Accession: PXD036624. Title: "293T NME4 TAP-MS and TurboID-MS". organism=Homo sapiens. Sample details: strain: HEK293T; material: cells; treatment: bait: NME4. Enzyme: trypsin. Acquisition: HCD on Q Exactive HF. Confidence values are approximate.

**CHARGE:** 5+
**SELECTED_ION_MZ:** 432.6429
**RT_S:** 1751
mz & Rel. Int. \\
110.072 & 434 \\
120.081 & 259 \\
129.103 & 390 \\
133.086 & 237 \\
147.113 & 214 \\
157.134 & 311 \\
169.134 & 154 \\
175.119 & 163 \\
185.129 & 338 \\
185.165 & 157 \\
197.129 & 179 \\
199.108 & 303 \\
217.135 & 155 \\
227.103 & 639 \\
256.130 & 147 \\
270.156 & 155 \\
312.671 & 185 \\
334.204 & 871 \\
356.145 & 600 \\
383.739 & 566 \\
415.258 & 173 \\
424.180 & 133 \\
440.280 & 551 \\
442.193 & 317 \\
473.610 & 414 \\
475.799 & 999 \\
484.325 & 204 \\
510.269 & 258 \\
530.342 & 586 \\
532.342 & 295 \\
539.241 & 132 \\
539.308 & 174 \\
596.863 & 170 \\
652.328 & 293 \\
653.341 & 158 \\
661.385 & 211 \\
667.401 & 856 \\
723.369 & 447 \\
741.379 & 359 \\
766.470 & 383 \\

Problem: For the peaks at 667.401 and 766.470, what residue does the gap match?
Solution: Gap 99.069: valine (V), residue mass 99.068.

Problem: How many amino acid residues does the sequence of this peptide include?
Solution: Number of residues: 19.

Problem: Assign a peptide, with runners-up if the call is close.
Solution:
  EDKSPIAPEELALVHNLRK (prob. 0.99)

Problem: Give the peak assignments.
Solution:
110.072 → immonium H
129.103 → y1-H2O
147.113 → y1
157.134 → IA-CO internal
185.129 → IA internal
199.108 → PE-CO internal
227.103 → PE internal
334.204 → y5++
356.145 → b3-NH3
383.739 → y6++
440.280 → y7++
442.193 → b4-H2O
473.610 → y12+++
475.799 → y8++
530.342 → y4
532.342 → y9++
596.863 → y10++
652.328 → b6-H2O
661.385 → y11++
667.401 → y5
723.369 → b7-H2O
741.379 → b7
766.470 → y6

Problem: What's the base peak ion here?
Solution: The ion observed at m/z 475.799 is y8++. It represents the last 8 residues (ALVHNLRK), charge 2+.

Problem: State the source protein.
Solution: Small ribosomal subunit protein mS29 (DAP3, P51398), residues 277 to 295.